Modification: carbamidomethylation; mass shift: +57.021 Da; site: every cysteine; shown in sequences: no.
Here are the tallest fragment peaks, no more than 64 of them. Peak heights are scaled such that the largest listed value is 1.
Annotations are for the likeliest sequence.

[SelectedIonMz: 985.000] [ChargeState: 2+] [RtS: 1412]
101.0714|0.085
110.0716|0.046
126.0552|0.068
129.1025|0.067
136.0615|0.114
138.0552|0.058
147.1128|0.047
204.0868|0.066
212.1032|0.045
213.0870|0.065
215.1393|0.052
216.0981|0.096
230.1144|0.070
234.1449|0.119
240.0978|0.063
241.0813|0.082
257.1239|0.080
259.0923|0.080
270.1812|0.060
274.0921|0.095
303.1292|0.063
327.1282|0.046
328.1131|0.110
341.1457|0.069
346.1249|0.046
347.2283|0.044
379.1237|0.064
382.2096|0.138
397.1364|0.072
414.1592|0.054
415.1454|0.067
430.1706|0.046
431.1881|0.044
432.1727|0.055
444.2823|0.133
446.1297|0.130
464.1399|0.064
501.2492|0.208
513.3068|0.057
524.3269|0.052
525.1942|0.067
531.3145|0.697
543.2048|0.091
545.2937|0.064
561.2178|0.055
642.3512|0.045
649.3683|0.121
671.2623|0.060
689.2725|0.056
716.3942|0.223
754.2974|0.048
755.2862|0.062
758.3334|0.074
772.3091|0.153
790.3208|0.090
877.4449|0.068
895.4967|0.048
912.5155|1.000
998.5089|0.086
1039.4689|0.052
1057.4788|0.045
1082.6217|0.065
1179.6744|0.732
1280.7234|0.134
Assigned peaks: [(147.1128, "y(1)"), (234.1449, "y(2)"), (347.2283, "y(3)"), (531.3145, "y(5)"), (716.3942, "y(7)"), (912.5155, "y(9)"), (513.3068, "y(10)++"), (1082.6217, "y(11)"), (1179.6744, "y(12)"), (1280.7234, "y(13)"), (259.0923, "b(2)"), (346.1249, "b(3)"), (561.2178, "b(5)"), (689.2725, "b(6)"), (790.3208, "b(7)"), (1057.4788, "b(10)"), (129.1025, "y(1)-H2O"), (642.3512, "y(6)-NH3"), (895.4967, "y(9)-NH3"), (241.0813, "b(2)-H2O"), (328.1131, "b(3)-H2O"), (415.1454, "b(4)-H2O"), (543.2048, "b(5)-H2O"), (671.2623, "b(6)-H2O"), (772.3091, "b(7)-H2O"), (1039.4689, "b(10)-H2O"), (212.1032, "int(QT-H2O)"), (216.0981, "int(SQ)"), (230.1144, "int(QT)"), (257.1239, "int(QQ)"), (303.1292, "int(SSQ)"), (382.2096, "int(PVGQ)"), (431.1881, "int(SSQQ)"), (432.1727, "int(ESSQ)"), (101.0714, "Q immonium")]
Peptide call: EESSQQTPGIPVGQPSLSK - 50% / EESSQQTPGIPVGQPSISK - 50%

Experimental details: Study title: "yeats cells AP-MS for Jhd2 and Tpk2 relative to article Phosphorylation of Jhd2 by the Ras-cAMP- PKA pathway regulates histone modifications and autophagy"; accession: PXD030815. The sample was prepared from Saccharomyces cerevisiae. Conditions of this sample: material: affinity-purified protein complexes from cell lysate; medium: YPD rich medium; time: grown to OD600 1.0; extract: anti-FLAG or IgG bead affinity purification, on-bead trypsin digest. The digest was prepared with trypsin. Which instrument and fragmentation? Q Exactive HF and HCD.